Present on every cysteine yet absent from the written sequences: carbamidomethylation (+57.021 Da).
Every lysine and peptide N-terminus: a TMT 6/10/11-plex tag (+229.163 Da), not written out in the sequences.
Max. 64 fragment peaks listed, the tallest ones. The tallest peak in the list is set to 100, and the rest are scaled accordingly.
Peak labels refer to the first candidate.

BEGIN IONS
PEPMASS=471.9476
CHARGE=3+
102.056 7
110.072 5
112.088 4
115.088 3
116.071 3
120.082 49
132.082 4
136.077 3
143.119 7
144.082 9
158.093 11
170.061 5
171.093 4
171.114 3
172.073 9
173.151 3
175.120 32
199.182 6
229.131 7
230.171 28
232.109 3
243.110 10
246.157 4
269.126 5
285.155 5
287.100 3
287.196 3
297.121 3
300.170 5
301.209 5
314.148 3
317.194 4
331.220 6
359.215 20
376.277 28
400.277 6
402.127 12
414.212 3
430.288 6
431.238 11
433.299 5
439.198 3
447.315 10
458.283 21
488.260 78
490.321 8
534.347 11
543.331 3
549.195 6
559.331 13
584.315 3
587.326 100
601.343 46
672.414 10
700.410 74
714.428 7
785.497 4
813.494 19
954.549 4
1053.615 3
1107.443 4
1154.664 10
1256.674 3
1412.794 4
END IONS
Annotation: 102.056 [imm. E]; 112.088 [imm. R-NH3]; 143.119 [internal IG-CO]; 158.093 [y1-NH3]; 171.114 [internal IG]; 172.073 [internal GN]; 175.120 [y1]; 229.131 [y2-NH3]; 230.171 [intact tag]; 243.110 [internal GNA]; 246.157 [y2]; 285.155 [internal IGN]; 300.170 [y3-NH3]; 314.148 [internal GNAA]; 317.194 [y3]; 331.220 [a1]; 359.215 [b1]; 414.212 [y4-NH3]; 430.288 [a2]; 431.238 [y4]; 458.283 [b2]; 488.260 [y5]; 559.331 [a3]; 584.315 [y6-NH3]; 587.326 [b3]; 601.343 [y6]; 672.414 [a4]; 700.410 [b4]; 714.428 [y7]; 785.497 [a5]; 813.494 [b5]
Best match: EVELLIGNAAR
Estimated probability: 0.99
Other possibilities: nothing close
Formula: C59[13C]4H109N16[15N]O19 | Mass error: +1.4 ppm | Explained intensity: 70% | Protein: GDP-mannose 4,6-dehydratase (gmd, Q0K7P5) | Residues: 302-312 | Species: Cupriavidus necator | Specificity: one end was not made by the enzyme

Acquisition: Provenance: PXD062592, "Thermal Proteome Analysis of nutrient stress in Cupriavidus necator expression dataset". The biological source of the sample is Cupriavidus necator H16. Experimental condition: strain: H16; material: cells. The protein sample was treated with trypsin for digestion. Instrument for these spectra: Q Exactive. The software merged each recognised isotope cluster into one peak at charge 1.